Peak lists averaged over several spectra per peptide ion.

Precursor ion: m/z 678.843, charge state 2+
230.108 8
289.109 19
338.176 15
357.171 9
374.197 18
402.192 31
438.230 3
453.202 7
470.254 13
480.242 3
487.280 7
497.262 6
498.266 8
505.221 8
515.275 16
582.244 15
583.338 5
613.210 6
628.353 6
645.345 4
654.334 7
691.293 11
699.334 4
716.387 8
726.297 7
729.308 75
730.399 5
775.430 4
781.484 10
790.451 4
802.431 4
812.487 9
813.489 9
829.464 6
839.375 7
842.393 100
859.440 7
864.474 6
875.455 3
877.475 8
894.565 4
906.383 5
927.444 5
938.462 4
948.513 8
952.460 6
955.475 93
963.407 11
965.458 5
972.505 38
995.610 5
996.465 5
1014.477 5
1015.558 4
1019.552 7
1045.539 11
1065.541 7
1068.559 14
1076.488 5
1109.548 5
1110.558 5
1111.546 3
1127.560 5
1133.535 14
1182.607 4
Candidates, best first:
* SSNILLFEDYR | 0.99
Modified residues: none
Elemental formula: C61H93N15O20
Theoretical neutral mass: 1355.6721 Da
Intensity explained: 56%
Bond coverage: 8 of 10
Peak identities: y2 338.176, y3 453.202, y4 582.244, y5 729.308, y6 842.393, y7 955.475, y8 1068.559, y9 1182.607, b3 289.109, b4 402.192, b5 515.275, b6 628.353, b7 775.430, b5-H2O 497.262, a4 374.197, a5 487.280, internal LFED 505.221

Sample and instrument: Species sampled: Zea mays. MS/MS fragmentation: CID.